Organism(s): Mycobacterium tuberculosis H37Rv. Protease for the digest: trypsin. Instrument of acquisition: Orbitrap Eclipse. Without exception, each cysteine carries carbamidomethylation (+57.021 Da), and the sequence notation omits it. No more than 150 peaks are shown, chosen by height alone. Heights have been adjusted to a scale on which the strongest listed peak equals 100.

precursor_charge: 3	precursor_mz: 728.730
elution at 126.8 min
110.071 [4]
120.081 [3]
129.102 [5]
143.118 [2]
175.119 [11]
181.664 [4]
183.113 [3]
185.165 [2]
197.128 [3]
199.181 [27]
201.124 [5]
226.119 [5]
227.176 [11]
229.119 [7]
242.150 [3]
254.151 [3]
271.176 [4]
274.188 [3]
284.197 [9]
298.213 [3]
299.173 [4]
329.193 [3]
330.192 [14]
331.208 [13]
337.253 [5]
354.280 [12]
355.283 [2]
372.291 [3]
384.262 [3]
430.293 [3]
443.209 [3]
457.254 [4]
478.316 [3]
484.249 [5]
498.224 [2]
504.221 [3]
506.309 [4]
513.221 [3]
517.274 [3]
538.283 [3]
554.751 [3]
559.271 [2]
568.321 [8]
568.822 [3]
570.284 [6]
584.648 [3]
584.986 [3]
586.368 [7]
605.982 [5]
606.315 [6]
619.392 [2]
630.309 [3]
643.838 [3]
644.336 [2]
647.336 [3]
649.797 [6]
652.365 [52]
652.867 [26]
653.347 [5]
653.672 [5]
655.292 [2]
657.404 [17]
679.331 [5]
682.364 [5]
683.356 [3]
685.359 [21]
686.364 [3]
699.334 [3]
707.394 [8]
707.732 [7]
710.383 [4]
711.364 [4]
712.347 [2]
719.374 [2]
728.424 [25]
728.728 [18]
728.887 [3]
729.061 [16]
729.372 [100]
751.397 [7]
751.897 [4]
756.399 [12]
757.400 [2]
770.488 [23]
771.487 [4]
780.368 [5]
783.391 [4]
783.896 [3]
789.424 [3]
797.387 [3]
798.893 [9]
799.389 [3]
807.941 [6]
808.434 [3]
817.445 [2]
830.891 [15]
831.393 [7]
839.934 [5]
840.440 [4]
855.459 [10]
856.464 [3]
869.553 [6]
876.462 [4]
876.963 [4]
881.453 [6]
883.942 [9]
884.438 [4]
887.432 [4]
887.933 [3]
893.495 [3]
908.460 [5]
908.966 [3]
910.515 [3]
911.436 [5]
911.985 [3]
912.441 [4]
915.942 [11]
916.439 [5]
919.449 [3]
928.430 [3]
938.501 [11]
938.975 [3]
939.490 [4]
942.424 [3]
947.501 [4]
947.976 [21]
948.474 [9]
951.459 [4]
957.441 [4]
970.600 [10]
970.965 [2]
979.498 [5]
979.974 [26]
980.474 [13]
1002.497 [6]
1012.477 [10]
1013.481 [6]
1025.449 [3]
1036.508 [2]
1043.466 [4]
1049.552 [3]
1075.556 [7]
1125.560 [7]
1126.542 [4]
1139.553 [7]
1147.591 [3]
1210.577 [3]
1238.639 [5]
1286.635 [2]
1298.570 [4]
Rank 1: LIAAHLM[Oxidation]DPAPQPSQLRPGR (0.99)
PTMs: oxidation on M7; Formula: C95H158N30O27S; Bonds covered: 10 of 19; Protein's organism: Mycobacterium tuberculosis; Precursor neutral mass: 2183.168 Da
Marked peaks: 175.119: y1 +R, 329.193: y3 +PG, 910.515: y8, 568.321: y10++ +PQ, 652.365: y12++ +PA, 783.391: y14++ +M[Oxidation]D, 839.934: y15++ +L, 908.460: y16++ +H, 979.498: y18++ +AA, 227.176: b2 +LI, 298.213: b3 +A, 506.309: b5 +AH, 619.392: b6 +L, 881.453: b8 +M[Oxidation]D, 1049.552: b10 +PA, 893.495: y8-NH3, 751.397: y14-CH4SO++, 807.941: y15-CH4SO++, 947.501: y18-CH4SO++, 199.181: a2, 478.316: a5, 707.394: prec-CH4SO+++, 728.728: prec+++, 110.071: imm. H, 568.822: y10++ 13C, 652.867: y12++ 13C, 707.732: prec-CH4SO+++ 13C, 729.061: prec+++ 13C, 751.897: y14-CH4SO++ 13C, 783.896: y14++ 13C, 840.440: y15++ 13C, 908.966: y16++ 13C
Probably mixed in: LLGAGITSDAFHM[Oxidation]VAPAADGVR, charge 3, m/z 729.04; its peaks: 274.188: y2, 284.197: b3, 331.208: y3, 517.274: y5, 685.359: y7, 756.399: y8, 1286.635: y12